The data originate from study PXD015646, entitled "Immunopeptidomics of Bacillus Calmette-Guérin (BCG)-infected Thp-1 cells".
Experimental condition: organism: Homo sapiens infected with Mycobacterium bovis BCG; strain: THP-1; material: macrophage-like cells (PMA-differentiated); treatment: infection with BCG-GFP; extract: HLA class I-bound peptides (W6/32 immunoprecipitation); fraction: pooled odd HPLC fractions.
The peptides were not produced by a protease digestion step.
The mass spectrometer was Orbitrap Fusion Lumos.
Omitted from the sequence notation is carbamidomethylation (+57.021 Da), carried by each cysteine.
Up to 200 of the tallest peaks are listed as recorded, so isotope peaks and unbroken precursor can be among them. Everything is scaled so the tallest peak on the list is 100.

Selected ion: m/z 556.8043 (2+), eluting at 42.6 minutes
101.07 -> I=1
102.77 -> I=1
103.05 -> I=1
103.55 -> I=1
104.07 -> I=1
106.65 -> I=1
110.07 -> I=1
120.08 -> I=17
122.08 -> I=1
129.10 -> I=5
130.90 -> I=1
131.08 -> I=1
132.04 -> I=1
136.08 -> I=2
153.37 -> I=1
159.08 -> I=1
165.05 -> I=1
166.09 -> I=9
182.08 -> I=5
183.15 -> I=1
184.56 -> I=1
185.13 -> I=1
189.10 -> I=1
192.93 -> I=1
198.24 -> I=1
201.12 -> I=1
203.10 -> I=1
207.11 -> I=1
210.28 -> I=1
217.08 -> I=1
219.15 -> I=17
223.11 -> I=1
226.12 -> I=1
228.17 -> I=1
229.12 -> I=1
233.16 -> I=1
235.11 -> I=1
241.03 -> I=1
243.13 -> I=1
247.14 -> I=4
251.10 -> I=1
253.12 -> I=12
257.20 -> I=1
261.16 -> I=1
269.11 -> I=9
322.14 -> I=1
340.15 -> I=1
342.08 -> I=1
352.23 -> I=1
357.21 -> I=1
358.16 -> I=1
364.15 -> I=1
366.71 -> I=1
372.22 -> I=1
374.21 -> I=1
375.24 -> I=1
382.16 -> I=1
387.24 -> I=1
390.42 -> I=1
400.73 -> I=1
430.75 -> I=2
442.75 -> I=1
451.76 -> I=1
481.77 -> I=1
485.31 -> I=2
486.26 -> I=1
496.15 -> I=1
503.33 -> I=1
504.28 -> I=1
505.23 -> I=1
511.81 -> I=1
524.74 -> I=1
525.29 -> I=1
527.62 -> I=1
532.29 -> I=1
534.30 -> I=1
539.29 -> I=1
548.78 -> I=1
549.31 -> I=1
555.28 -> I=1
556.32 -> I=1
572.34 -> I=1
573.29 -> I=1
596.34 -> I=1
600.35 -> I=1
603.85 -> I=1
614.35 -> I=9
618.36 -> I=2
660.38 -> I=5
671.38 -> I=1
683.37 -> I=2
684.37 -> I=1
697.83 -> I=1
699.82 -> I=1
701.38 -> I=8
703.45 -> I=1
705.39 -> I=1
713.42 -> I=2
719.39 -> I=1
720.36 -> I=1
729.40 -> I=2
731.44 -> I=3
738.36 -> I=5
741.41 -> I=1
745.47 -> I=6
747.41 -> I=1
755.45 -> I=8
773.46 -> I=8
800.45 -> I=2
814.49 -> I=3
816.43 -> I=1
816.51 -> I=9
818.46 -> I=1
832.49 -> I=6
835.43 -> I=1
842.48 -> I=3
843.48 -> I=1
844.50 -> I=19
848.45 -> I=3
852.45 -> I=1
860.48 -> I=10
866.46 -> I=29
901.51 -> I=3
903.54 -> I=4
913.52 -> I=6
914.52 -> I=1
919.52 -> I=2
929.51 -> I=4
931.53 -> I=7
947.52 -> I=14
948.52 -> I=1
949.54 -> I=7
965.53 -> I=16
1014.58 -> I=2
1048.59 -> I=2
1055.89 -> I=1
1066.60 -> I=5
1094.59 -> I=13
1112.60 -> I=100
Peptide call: FVKKDLESF
Probability: 99%
Not ruled out: nothing close
Modifications: none | Calculated mass: 1111.5914 Da | Share of listed intensity explained: 58% | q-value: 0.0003 | From protein: N-alpha-acetyltransferase 16, NatA auxiliary subunit (NAA16, Q6N069) | Residues: 741-749 | Residues the ladder does not order: none
Ion assignments: 120.08 is immonium F | 166.09 is y1 | 219.15 is a2 | 235.11 is y2-H2O | 247.14 is b2 | 253.12 is y2 | 357.21 is int KDL | 358.16 is int DLE | 364.15 is y3-H2O | 372.22 is int KKD | 375.24 is b3 | 382.16 is y3 | 430.75 is b7(2+) | 485.31 is int KKDL | 486.26 is int KDLE | 503.33 is b4 | 600.35 is b5-H2O | 618.36 is b5 | 703.45 is a6 | 720.36 is y6-H2O | 731.44 is b6 | 738.36 is y6 | 832.49 is a7 | 842.48 is b7-H2O | 843.48 is b7-H2O M+1 | 848.45 is y7-H2O | 860.48 is b7 | 866.46 is y7 | 919.52 is a8 | 929.51 is b8-H2O | 947.52 is b8 | 948.52 is b8 M+1 | 965.53 is y8 | 1112.60 is prec
Probable co-eluting peptide: FLRDKIASY, charge 2, m/z 556.81; its peaks: 182.08 is y1 | 261.16 is b2 | 269.11 is y2 | 340.15 is y3 | 532.29 is b4 | 660.38 is b5 | 773.46 is b6 | 844.50 is b7 | 852.45 is y7 | 931.53 is b8